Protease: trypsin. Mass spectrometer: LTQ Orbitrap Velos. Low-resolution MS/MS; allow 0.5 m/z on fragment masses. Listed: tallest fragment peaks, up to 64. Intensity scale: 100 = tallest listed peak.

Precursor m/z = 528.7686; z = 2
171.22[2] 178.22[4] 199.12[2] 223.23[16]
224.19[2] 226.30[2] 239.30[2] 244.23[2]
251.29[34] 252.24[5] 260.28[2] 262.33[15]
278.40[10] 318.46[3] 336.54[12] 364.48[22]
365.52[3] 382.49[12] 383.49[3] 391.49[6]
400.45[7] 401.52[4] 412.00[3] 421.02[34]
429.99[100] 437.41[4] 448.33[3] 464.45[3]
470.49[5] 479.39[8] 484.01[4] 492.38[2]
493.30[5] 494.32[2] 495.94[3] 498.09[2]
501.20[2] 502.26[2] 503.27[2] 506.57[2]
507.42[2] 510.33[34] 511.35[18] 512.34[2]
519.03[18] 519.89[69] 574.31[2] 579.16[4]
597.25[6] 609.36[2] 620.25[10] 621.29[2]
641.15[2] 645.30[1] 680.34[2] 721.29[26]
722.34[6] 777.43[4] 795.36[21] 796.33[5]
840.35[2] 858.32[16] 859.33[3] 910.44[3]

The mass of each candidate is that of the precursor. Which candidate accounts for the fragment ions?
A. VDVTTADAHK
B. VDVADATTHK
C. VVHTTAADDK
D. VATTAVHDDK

Answer: C, VVHTTAADDK. Matched b and y ions by option: 3 for A, 3 for B, 16 for C and 6 for D.

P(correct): 0.99
Assigned peaks: 251.29 = y5-H2O++ | 429.99 = y8++ | 479.39 = y9++ | 502.26 = y5-NH3 | 519.89 = p-H2O++ | 620.25 = y6 | 621.29 = y6 13C | 680.34 = b7 | 721.29 = y7 | 722.34 = y7 13C | 777.43 = b8-H2O | 795.36 = b8 | 796.33 = b8 13C | 840.35 = y8-H2O | 858.32 = y8 | 859.33 = y8 13C | 910.44 = b9